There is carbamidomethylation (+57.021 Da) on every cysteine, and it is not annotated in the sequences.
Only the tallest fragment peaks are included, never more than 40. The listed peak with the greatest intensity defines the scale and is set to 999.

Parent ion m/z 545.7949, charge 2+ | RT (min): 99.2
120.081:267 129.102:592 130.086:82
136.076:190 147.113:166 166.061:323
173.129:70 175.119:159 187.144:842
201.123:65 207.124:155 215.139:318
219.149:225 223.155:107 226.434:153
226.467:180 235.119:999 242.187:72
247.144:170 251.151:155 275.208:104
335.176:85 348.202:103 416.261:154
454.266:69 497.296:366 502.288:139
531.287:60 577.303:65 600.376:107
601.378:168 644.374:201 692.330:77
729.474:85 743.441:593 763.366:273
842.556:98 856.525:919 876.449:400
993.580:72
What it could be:
- TLLADLEGMK: near certain
Modifications: none
Elemental formula: C47H83N11O16S
Calculated monoisotopic mass: 1089.5740 Da
Mass error: +1.1 ppm
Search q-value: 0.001
Protein: Laminin subunit gamma-3 (LAMC3, Q9Y6N6)
Location: 1337-1346
Taxon: Homo sapiens
What each peak is: 187.144 -> a_2, 129.102 -> y_1-H2O, 876.449 -> y_8, 215.139 -> b_2, 763.366 -> y_7, 147.113 -> y_1, 335.176 -> y_3, 130.086 -> y_1-NH3, 692.330 -> y_6, 577.303 -> y_5

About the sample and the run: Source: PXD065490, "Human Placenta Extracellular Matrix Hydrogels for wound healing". The sample under study is from Homo sapiens. The sample: material: decellularized placental extracellular matrix. The protein sample was treated with trypsin for digestion. MS instrument: Orbitrap Exploris 480.